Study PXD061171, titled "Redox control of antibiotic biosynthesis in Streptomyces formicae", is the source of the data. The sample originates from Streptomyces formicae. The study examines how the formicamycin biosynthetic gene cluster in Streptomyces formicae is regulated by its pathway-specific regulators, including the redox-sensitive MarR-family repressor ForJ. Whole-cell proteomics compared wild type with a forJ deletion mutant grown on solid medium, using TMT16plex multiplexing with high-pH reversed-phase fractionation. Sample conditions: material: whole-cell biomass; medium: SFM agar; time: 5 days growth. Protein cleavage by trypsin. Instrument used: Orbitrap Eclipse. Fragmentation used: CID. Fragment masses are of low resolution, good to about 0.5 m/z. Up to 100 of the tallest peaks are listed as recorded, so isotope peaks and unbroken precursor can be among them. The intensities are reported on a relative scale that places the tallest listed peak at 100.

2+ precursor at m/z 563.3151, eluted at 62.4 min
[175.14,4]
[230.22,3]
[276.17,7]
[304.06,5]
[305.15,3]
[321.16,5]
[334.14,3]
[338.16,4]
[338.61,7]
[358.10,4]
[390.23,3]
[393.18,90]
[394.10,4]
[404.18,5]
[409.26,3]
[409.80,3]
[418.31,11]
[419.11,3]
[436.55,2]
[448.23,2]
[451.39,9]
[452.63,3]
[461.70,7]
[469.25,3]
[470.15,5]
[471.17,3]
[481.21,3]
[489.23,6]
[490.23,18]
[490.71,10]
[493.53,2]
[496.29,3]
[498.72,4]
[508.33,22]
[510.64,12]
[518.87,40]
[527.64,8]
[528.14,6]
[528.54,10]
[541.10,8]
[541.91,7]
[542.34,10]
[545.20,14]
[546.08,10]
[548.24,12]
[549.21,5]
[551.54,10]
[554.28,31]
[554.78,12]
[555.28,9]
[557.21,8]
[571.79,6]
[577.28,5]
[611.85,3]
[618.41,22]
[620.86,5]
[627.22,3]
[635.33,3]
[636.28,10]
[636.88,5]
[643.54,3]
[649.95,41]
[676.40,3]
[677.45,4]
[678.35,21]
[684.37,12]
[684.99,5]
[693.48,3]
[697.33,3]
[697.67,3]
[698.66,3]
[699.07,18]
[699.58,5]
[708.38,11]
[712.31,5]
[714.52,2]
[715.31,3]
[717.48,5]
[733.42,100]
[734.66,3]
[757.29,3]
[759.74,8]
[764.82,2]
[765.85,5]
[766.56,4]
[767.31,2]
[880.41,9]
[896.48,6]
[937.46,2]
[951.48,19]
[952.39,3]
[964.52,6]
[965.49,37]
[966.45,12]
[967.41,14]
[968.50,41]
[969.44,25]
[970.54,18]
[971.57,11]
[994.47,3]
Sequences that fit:
1. (tmtpro)-LAEDFAR: 0.50
2. (tmtpro)-IAEDAFR: 0.45
The evidence is split between these peptides.
Fragment assignments for the first candidate: 175.14 is y1 | 390.23 is a1 | 393.18 is y3 | 394.10 is y3 M+1 | 418.31 is b1 | 419.11 is b1 M+1 | 490.23 is y4-H2O | 508.33 is y4 | 554.28 is prec-H2O 2+ | 618.41 is b3 | 708.38 is y6 | 733.42 is b4 | 880.41 is b5 | 951.48 is b6 | 952.39 is b6 M+1